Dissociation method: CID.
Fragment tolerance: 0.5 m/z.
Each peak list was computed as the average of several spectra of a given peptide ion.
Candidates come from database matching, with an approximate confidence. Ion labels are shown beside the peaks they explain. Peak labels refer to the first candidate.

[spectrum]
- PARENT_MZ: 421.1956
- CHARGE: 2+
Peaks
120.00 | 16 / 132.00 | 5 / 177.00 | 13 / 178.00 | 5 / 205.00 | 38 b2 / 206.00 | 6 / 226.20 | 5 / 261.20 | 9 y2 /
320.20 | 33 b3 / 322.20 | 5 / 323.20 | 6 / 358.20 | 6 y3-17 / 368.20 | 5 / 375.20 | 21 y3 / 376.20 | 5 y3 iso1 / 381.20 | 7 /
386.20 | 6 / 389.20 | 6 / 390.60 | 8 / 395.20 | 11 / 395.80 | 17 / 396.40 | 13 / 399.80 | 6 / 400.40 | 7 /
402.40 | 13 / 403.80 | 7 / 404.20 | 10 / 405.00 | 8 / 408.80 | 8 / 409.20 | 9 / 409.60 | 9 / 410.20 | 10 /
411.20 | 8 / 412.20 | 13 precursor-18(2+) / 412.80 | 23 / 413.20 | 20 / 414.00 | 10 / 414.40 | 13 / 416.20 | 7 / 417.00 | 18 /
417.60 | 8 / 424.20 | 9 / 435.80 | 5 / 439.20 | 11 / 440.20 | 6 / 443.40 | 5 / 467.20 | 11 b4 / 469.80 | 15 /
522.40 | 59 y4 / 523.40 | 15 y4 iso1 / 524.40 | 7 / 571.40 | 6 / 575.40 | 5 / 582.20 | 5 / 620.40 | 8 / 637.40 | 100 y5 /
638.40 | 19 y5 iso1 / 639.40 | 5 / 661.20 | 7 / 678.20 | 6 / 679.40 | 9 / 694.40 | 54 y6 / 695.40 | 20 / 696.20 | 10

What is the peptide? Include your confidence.
1. FGDFNNK | firm, 99%

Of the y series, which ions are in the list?
y2, y3, y4, y5 and y6.